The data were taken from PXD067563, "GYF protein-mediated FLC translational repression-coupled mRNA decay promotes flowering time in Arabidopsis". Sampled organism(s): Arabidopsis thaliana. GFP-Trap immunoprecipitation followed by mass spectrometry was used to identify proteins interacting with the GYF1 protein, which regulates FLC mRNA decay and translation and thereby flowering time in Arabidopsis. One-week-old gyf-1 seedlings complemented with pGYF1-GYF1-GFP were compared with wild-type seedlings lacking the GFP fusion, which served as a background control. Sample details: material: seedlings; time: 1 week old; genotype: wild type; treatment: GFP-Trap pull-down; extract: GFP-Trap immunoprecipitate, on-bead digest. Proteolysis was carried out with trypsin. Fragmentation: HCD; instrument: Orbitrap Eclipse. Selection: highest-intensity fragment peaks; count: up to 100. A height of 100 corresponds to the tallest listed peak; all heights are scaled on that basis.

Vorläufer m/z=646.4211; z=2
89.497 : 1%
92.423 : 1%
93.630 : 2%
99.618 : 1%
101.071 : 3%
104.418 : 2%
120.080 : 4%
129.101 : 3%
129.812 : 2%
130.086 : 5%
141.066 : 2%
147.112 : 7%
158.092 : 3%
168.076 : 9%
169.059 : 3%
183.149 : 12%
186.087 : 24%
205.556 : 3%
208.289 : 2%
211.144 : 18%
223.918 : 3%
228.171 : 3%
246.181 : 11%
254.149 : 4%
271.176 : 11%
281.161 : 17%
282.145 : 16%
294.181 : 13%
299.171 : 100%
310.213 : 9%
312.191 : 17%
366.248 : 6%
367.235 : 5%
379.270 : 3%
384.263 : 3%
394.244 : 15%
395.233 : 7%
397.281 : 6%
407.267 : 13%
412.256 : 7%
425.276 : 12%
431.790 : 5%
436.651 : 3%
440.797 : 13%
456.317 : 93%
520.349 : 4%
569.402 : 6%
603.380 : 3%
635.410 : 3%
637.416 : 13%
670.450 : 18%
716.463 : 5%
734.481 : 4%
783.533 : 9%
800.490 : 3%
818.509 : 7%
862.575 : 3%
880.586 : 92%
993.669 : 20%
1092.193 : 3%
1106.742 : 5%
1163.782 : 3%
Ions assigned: a1 at 101.071, y1-H2O at 129.101, y1-NH3 at 130.086, y1 at 147.112, a2 at 158.092, b2-H2O at 168.076, b2-NH3 at 169.059, LP-CO internal at 183.149, b2 at 186.087, LP internal at 211.144, y2-H2O at 228.171, y2 at 246.181, a3 at 271.176, b3-H2O at 281.161, b3-NH3 at 282.145, PLT-H2O internal at 294.181, b3 at 299.171, PLV internal at 310.213, PLT internal at 312.191, a4 at 384.263, b4-H2O at 394.244, b4 at 412.256, LPLT internal at 425.276, y8-H2O^2+ at 431.790, y8^2+ at 440.797, y4 at 456.317, y5 at 569.402, PLTIPL internal at 635.410, prec-H2O^2+ at 637.416, y6 at 670.450, y7 at 783.533, b8-H2O at 818.509, y8-H2O at 862.575, y8 at 880.586, y9 at 993.669, y11 at 1163.782
Top hit: QGLLPLTIPLVK 99%
Explained intensity: 86% | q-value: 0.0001 | Stretches of unproven order: P9-L10